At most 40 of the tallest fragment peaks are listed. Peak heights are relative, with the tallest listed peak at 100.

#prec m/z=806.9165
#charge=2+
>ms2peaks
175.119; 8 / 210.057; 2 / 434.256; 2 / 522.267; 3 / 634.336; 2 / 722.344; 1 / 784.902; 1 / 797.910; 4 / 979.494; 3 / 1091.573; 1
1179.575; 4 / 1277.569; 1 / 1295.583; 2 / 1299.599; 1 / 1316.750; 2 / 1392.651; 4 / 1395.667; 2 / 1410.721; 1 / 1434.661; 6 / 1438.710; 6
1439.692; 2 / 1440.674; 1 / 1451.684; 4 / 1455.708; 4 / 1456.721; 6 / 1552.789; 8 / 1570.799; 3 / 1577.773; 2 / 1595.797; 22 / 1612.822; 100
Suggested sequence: [+304.2071]-EAETRAEFAER (99%)
Modifications: a TMTpro tag on the N-terminus
Mass error: +0.4 ppm
Cleavages seen: 5 of 10
Fragment matches: 175.119 = y1, 522.267 = y4, 722.344 = y6, 979.494 = y8, 1179.575 = y10, 434.256 = b1, 634.336 = b3, 1091.573 = b7, 1438.710 = b10, 1410.721 = a10, 797.910 = precursor-18^2+, 1612.822 = precursor

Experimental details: Sample source (organism): Python bivittatus. The study asks how post-prandial cardiac hypertrophy in Burmese pythons regresses during fasting after a meal. Python ventricular tissue from several feeding timepoints (2 pythons per timepoint, 2 preparations per ventricle) was profiled by TMT-based proteomics alongside transcriptomics, and FoxO1 function was tested in cultured cardiomyocytes treated with post-fed python plasma. Experimental condition: material: heart ventricle tissue; mixed: pooled feeding timepoints (TMT multiplex). Cleaved with trypsin. Analysis was carried out on Q Exactive HF-X. Where isotope peaks gave a fragment's charge, it was converted to its singly charged m/z.